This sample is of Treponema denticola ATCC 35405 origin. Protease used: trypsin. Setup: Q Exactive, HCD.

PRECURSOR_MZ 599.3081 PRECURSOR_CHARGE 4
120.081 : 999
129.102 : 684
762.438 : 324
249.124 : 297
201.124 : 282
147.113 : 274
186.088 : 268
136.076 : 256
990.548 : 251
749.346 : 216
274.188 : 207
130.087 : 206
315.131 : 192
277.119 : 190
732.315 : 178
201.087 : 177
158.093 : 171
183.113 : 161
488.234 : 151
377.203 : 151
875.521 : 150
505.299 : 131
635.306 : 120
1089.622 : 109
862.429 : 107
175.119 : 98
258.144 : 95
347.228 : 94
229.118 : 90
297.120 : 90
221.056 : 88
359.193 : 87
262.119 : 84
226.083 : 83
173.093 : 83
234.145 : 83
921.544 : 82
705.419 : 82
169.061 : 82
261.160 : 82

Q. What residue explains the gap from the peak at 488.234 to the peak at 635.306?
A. Gap: 147.072 | Match: phenylalanine (F) | Residue mass: 147.068

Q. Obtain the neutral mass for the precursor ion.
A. Computed: 2393.203 Da. Method: (m/z − 1.00728) × 4.

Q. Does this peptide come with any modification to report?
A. No modifications to list.

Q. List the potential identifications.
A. KTEEFNLENAEVDLGSLKTEK
Assignment confidence: 0.99

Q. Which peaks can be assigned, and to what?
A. 120.081 (imm(F)), 129.102 (y(1)-H2O+), 130.087 (y(1)-NH3+), 147.113 (y(1)+), 158.093 (NA-CO internal), 173.093 (AE-CO internal), 183.113 (SL-H2O internal), 186.088 (NA internal), 201.087 (AE internal), 201.124 (SL internal), 229.118 (EV internal), 249.124 (EF-CO internal), 258.144 (y(2)-H2O+), 262.119 (FN internal), 277.119 (EF internal), 297.120 (ENA-H2O internal), 315.131 (ENA internal), 359.193 (b(3)+), 377.203 (y(3)+), 488.234 (b(4)+), 505.299 (y(4)+), 635.306 (b(5)+), 705.419 (y(6)+), 732.315 (b(6)-NH3+), 749.346 (b(6)+), 762.438 (y(7)+), 862.429 (b(7)+), 875.521 (y(8)+), 990.548 (y(9)+), 1089.622 (y(10)+)

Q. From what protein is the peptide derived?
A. Protein HflC (TDE_1333, Q73N23), residues 180 to 200.

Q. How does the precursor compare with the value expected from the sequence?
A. The m/z should be 599.3063 in theory, so the error is +3.0 ppm.

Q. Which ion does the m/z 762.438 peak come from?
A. The peak at m/z 762.438 is the ion y(7)+, which here means the last 7 residues (GSLKTEK), charge 1+.